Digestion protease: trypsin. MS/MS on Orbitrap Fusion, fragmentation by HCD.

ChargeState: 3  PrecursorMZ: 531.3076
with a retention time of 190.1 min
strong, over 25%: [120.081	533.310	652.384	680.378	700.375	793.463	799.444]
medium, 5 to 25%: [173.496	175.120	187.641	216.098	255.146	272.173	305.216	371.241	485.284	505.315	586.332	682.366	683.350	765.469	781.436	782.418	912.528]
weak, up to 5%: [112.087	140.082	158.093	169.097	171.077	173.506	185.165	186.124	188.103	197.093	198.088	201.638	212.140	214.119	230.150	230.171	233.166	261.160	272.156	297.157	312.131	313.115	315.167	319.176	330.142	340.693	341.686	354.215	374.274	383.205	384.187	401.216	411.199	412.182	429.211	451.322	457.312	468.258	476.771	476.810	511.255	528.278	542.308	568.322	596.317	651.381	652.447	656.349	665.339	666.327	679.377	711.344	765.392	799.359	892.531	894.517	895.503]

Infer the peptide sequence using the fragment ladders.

Neutral mass 1590.901 Da (precursor m/z 531.3076, 3+).

The y ladder begins at 19.018 (water plus a proton) and is read from the C-terminus:
y1 175.120: +156.102 = R
y2 272.173: +97.053 = P
y3 371.241: +99.068 = V
y4 485.284: +114.043 = N
y5 586.332: +101.048 = T
y6 700.375: +114.043 = N
y7 799.444: +99.069 = V
y8 912.528: +113.084 = L/I
What remains between the final y ion and the whole peptide (MH+)? 679.38 = a gap that this step does not resolve

From a start of one proton (1.007), the b ions read from the N-terminal end:
b2 533.310: +532.303 = a gap, perhaps D + L/I, or E + V, or M + P, or N + N, after taking off the terminal +304.21
b3 680.378: +147.068 = F
b4 793.463: +113.085 = L/I
b5 892.531: +99.068 = V

These steps get as far as <gap 532.303>FLVNTNVPR, leaving the gaps open. L stands for leucine or isoleucine, which have the same mass.

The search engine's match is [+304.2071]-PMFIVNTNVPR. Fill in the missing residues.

Gap 532.303 -> [+304.2071]-PM (532.300)
Peptide mass: 1590.888 Da (calculated).

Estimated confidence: 90%
Explained peaks:
680.378 → b3+
533.310 → b2+
700.375 → y6+
120.081 → imm(F)
799.444 → y7+
652.384 → a3+
793.463 → b4+
272.173 → y2+
255.146 → y2-NH3+
586.332 → y5+
683.350 → y6-NH3+
505.315 → a2+
305.216 → cleaved tag
485.284 → y4+
216.098 → int(NT)
782.418 → y7-NH3+
682.366 → y6-H2O+
175.120 → y1+
371.241 → y3+
912.528 → y8+
765.469 → a4+
781.436 → y7-H2O+
214.119 → int(VN)
429.211 → int(VNTN)
330.142 → int(NTN)
468.258 → y4-NH3+
892.531 → b5+
233.166 → int(FI-CO)
374.274 → a1+
341.686 → y6-H2O++
198.088 → int(NT-H2O)
354.215 → y3-NH3+
315.167 → int(VNT)
186.124 → y3++
895.503 → y8-NH3+
188.103 → int(NT-CO)
158.093 → y1-NH3+
568.322 → y5-H2O+
312.131 → int(NTN-H2O)
894.517 → y8-H2O+
297.157 → int(VNT-H2O)
261.160 → int(FI)
112.087 → imm(R-NH3)